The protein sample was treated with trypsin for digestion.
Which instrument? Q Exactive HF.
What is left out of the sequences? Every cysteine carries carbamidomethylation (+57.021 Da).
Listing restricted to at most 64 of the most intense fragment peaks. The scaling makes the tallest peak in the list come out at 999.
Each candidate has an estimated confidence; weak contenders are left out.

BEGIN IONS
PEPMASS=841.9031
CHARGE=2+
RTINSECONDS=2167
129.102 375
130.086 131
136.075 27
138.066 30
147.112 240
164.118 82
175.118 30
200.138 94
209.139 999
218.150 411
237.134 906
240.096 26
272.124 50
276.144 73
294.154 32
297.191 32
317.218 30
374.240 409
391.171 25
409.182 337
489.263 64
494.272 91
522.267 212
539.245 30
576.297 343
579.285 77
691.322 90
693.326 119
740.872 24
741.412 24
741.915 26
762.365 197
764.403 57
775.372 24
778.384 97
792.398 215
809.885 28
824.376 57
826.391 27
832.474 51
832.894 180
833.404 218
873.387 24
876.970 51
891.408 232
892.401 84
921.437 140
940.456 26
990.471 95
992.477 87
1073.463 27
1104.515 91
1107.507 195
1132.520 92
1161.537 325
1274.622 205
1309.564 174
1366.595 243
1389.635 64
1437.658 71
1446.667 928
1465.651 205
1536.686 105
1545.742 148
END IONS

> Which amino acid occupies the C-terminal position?
Lysine, written K.

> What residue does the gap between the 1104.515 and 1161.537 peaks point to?
The spacing comes out at 57.022. That corresponds to glycine (G), residue mass 57.021.

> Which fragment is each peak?
y(1)-H2O 129.10
y(1)-NH3 130.09
y(1) 147.11
y(2)-H2O 200.14
a(2) 209.14
y(2) 218.15
b(2) 237.13
internal VGD 272.12
b(3)-H2O 276.14
b(3) 294.15
y(3) 317.22
y(4) 374.24
b(4)-H2O 391.17
b(4) 409.18
y(5) 489.26
a(5) 494.27
b(5) 522.27
y(6) 576.30
b(6) 579.29
y(7) 691.32
b(7) 693.33
y(8) 762.37
a(8) 764.40
b(8)-NH3 775.37
b(8) 792.40
prec-H2O²⁺ 832.89
y(9)-H2O 873.39
y(9) 891.41
b(9) 921.44
y(10) 990.47
b(10) 992.48
y(11) 1104.52
b(11) 1107.51
y(12) 1161.54
y(13) 1274.62
b(13) 1309.56
b(14) 1366.60
y(14) 1389.64
a(15) 1437.66
y(15) 1446.67
b(15) 1465.65
b(16) 1536.69
y(16) 1545.74

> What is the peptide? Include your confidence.
1) HVGDLGNVEADSDGVAK (prob. 0.99)